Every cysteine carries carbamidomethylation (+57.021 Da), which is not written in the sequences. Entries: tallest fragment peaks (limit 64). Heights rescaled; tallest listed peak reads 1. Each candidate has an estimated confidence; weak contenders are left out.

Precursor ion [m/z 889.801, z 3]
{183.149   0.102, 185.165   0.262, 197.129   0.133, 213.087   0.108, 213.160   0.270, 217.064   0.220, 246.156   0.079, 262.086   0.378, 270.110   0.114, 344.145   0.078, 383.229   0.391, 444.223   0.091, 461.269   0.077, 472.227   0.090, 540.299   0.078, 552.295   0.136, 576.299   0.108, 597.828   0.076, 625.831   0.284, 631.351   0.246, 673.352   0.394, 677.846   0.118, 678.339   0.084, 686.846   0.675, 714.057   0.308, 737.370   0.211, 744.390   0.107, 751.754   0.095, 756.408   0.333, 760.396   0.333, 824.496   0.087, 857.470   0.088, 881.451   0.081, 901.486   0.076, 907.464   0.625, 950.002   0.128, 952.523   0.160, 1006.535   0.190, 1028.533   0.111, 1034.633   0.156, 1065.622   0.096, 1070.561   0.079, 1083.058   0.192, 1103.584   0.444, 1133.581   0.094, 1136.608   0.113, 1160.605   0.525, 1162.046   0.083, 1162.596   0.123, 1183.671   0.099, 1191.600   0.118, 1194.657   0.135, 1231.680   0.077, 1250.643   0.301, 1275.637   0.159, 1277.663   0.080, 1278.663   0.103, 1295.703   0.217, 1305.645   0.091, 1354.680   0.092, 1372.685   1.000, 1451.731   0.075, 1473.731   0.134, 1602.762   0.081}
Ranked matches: {"M(+15.99)NPIGKVPVLETPDGPVFESNAIAR": 0.99}
Cleavages seen: 15 of 24
Observed mass: 2666.381 Da
Order taken from the database: M1-N2, P3-I4, G5-V7, P8-V9, S20-I23, A24-R25
Fragment ions:
mz,ion
1372.685,y13
686.846,y13^2+
907.464,y8
1160.605,y11
1103.584,y10
262.086,b2
760.396,y7
756.408,b7
213.160,internal VL
185.165,internal VL-CO
631.351,y6
1295.703,b12
737.370,y14^2+
1006.535,y9
952.523,b9
1275.637,y12
552.295,y10^2+
1194.657,b11
1473.731,y14
197.129,internal VP
677.846,y13-H2O^2+
270.110,internal PDG
213.087,internal PD
1278.663,b12-NH3
1065.622,b10
1354.680,y13-H2O
472.227,b4
678.339,y13-NH3^2+
1602.762,y15
246.156,y2
540.299,internal PVLET
597.828,b11^2+

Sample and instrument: Proteolysis: trypsin. Instrument: Q Exactive HF.